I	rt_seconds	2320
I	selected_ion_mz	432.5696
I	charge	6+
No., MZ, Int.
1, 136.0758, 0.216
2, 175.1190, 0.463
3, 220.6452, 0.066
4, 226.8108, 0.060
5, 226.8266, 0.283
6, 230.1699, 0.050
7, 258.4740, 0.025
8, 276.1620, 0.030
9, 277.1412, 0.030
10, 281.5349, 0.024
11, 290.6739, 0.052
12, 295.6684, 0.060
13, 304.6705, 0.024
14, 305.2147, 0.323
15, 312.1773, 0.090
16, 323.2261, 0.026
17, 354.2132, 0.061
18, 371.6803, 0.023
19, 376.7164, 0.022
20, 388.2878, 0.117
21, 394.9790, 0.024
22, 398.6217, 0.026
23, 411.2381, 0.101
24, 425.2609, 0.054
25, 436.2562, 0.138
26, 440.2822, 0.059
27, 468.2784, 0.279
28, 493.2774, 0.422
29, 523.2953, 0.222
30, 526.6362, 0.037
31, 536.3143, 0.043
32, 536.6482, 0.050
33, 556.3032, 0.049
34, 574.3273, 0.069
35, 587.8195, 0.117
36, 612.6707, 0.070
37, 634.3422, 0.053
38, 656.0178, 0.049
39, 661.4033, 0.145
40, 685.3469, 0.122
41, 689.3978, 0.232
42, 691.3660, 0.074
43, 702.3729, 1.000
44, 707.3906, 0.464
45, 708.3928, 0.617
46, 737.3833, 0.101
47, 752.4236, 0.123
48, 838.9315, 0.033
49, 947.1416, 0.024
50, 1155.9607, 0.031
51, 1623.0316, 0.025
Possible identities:
1. (tmtpro)-YTGEDNK(tmtpro)EHRPVMLHR, 99%
PTMs: a TMTpro tag on the N-terminus and a TMTpro tag on K7; Calculated monoisotopic mass: 2589.3731 Da; Precursor mass error: +0.3 ppm; Share of listed intensity explained: 34%; Bonds covered: 11 of 15; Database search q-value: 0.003; Protein's organism: Bdellovibrio bacteriovorus; Measured neutral mass: 2589.374 Da; Order taken from the database: T2-E4, H9-R10, P11-V12
Annotation: 136.0758 = immonium Y | 175.1190 = y1 | 305.2147 = tag ion | 312.1773 = y2 | 376.7164 = y6²⁺ | 425.2609 = y3 | 440.2822 = a1 | 468.2784 = b1 | 523.2953 = y8²⁺ | 536.3143 = y10³⁺ | 536.6482 = y10³⁺ 13C | 556.3032 = y4 | 574.3273 = y11³⁺ | 587.8195 = y9²⁺ | 612.6707 = y12³⁺ | 737.3833 = b4-H2O | 752.4236 = y6

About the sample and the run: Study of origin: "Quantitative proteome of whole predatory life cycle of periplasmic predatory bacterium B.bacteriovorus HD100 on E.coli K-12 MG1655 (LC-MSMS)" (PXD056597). Species sampled: Bdellovibrio bacteriovorus HD100. Sample conditions: strain: HD100 and K-12 MG1655; material: cell pellet; genotype: wild type; medium: Ca/HEPES buffer. Digestion was done with trypsin. The mass spectrometer was Orbitrap Fusion Lumos.